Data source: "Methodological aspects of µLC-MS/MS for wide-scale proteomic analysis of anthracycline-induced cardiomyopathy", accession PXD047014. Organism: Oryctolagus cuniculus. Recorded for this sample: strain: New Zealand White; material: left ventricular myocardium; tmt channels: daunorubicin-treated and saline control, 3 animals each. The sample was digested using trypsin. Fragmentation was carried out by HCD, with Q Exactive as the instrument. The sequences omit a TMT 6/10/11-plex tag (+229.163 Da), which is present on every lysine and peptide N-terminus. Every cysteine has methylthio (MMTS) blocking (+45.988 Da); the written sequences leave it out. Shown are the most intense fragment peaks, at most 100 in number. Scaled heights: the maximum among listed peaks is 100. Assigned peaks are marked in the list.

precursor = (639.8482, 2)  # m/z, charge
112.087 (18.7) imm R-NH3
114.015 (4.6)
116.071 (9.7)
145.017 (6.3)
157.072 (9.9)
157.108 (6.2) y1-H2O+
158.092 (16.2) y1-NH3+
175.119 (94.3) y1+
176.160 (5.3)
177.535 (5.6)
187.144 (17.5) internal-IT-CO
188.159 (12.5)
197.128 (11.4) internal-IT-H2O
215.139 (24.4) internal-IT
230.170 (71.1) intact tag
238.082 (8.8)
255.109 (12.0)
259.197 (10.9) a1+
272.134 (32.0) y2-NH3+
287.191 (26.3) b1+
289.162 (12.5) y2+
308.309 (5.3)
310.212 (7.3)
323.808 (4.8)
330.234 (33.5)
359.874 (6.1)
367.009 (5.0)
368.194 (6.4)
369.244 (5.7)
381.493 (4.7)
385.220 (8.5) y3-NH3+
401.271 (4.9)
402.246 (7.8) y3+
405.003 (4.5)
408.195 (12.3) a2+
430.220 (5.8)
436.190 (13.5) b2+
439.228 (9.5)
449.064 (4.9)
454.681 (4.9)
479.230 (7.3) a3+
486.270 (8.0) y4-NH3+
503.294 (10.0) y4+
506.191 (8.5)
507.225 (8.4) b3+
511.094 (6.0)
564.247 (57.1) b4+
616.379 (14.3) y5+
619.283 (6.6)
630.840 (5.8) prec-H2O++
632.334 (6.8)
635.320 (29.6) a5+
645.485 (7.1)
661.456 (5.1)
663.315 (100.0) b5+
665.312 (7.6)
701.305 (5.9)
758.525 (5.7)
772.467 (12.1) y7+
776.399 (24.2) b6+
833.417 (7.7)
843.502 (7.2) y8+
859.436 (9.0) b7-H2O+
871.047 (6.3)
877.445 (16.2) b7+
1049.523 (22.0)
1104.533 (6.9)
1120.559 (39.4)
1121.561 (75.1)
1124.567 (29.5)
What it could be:
- GCAGVITLNR - near certain, 99%
PTMs: only the fixed ones
Calculated mass: 1277.6787 Da
Mass error: +2.5 ppm
Explained intensity: 61%
Backbone bonds with an ion: 9 of 9
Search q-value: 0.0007
Neutral mass: 1277.682 Da
Order taken from the database: none